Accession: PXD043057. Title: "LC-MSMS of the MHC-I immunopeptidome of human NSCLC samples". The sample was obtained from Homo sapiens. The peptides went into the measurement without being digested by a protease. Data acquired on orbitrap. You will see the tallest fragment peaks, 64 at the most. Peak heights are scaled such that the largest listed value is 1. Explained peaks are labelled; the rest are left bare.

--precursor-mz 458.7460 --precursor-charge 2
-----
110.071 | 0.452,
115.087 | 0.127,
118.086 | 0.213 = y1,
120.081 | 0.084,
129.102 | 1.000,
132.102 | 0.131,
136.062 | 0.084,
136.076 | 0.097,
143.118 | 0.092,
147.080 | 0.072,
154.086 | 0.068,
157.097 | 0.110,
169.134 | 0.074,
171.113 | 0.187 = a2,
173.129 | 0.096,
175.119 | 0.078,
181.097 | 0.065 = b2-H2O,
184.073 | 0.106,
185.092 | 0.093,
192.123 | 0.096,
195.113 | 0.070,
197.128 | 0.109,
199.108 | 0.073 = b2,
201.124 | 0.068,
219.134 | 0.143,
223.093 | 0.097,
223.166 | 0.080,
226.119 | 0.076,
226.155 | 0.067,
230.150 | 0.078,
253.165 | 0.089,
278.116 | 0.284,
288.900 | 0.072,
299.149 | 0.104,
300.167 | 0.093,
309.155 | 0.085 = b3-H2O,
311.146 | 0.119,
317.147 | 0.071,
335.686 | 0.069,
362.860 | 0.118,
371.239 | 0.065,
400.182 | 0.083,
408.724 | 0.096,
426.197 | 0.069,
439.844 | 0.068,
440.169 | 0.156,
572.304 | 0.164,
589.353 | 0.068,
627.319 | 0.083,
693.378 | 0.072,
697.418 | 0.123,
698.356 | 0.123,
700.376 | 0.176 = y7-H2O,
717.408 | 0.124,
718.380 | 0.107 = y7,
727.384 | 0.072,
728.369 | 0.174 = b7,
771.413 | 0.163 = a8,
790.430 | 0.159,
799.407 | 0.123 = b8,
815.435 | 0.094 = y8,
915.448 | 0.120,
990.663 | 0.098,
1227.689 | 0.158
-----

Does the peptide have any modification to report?
The answer is no.

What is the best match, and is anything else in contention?
TPQRSSAAV, probability 0.99